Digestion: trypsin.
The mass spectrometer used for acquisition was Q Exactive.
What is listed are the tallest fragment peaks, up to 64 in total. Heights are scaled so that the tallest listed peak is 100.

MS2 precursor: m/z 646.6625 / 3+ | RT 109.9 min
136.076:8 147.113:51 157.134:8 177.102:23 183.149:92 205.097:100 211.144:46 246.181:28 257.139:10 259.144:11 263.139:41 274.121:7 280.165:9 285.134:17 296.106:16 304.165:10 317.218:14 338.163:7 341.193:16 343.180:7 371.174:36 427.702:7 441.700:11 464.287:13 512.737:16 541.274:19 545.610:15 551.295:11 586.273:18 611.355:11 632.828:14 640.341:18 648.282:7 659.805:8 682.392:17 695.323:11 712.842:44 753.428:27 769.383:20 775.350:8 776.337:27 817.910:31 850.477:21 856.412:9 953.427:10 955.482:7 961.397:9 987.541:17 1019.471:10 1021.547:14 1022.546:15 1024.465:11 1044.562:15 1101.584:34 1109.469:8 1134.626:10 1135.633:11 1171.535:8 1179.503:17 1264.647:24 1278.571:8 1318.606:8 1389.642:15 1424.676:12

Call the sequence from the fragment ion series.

The precursor, m/z 646.6625 with charge state 3+, has neutral mass 1936.966 Da.

In the y series, reading runs from the C-terminus and begins at water plus a proton (19.018):
y1 147.113: +128.095 = K
y2 246.181: +99.068 = V
y3 317.218: +71.037 = A
y4 464.287: +147.069 = F
y5 611.355: +147.068 = F
y6 682.392: +71.037 = A
y7 753.428: +71.036 = A
y9 987.541: +234.113 = possibly A + Y, or F + S, or H + P (order not shown)
y10 1044.562: +57.021 = G
y11 1101.584: +57.022 = G
y12 1264.647: +163.063 = Y
y13 1424.676: +160.029 = C(+57.02)
The gap from the last y ion to the whole peptide (MH+) is 513.30, which corresponds to an open gap

Stepping through the b ions from the N-terminus, beginning from a proton (1.007):
b2 205.097: +204.090 = possibly F + G (order not shown)
b3 304.165: +99.068 = V

b 304.165 plus y 1424.676 differs from the neutral mass plus two protons by 210.14 = possibly L/I + P (order not shown)

That gives [gap 204.090]V[gap 210.14]C[+57.0215]YGG[gap 234.113]AAFFAVK; these steps do not settle the rest.

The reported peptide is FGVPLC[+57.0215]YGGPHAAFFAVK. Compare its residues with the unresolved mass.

Gap 204.090 -> FG (204.090)
Gap 210.14 -> PL (210.137)
Gap 234.113 -> PH (234.112)
Calculated mass 1936.966 Da; observed 1936.966 Da.

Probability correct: 99%
Fragment ions:
Imm-Y	136.076
y1	147.113
a2	177.102
int PL-CO	183.149
b2	205.097
int PL	211.144
y2	246.181
int LC[+57.0215]	274.121
b3	304.165
y3	317.218
int PLC[+57.0215]	371.174
y4	464.287
y15+++	545.610
y11++	551.295
y5	611.355
y12++	632.828
int PLC[+57.0215]YGG	648.282
y6	682.392
y13++	712.842
y7	753.428
y14++	769.383
y15++	817.910
y9	987.541
y10	1044.562
y11	1101.584
y12	1264.647
y13	1424.676
Likely interfering peptide: HFATFGNLSTNAAILGNPLVAEHGK, 4+, precursor 645.59. Ions: b2 285.134, y3 341.193, y5 541.274, y6 640.341, b7 775.350, y8 850.477, y10 1021.547, y11 1134.626